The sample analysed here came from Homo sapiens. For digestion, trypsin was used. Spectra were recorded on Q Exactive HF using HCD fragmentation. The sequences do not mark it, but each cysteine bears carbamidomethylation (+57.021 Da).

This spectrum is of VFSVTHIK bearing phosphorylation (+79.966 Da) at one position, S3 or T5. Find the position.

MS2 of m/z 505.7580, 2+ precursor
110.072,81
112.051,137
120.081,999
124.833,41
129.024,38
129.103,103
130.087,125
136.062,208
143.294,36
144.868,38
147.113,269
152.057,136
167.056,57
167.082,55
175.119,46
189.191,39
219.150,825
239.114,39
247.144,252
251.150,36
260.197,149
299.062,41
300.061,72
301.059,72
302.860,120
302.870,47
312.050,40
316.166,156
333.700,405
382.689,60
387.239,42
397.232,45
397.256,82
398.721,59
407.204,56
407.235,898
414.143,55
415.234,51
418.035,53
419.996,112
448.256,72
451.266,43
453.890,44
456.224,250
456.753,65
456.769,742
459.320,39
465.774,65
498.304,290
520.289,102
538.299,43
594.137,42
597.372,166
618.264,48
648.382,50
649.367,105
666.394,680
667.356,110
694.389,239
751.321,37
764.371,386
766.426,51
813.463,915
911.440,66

Placement on S3 fits b3 at 414.143, y4 at 498.304 and y5 at 597.372; placement on T5 does not. The answer is S3, corresponding to VFS[Phospho]VTHIK.

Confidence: 99%
Marked peaks: imm(F) 120.081, y7-H3PO4 813.463, y7-H3PO4²⁺ 407.235, a2 219.150, precursor-H3PO4²⁺ 456.769, y6-H3PO4 666.394, y6-H3PO4²⁺ 333.700, y6 764.371, y4 498.304, y1 147.113, b2 247.144, y7²⁺ 456.224, y5 597.372, b3-H3PO4 316.166, y2 260.197, y1-NH3 130.087, y1-H2O 129.103, y3 397.256, imm(H) 110.072, y7 911.440, y6²⁺ 382.689, b3 414.143, b7-H3PO4 766.426, b4-H3PO4 415.234, VTHI internal 451.266, TH internal 239.114, b6 751.321, HI internal 251.150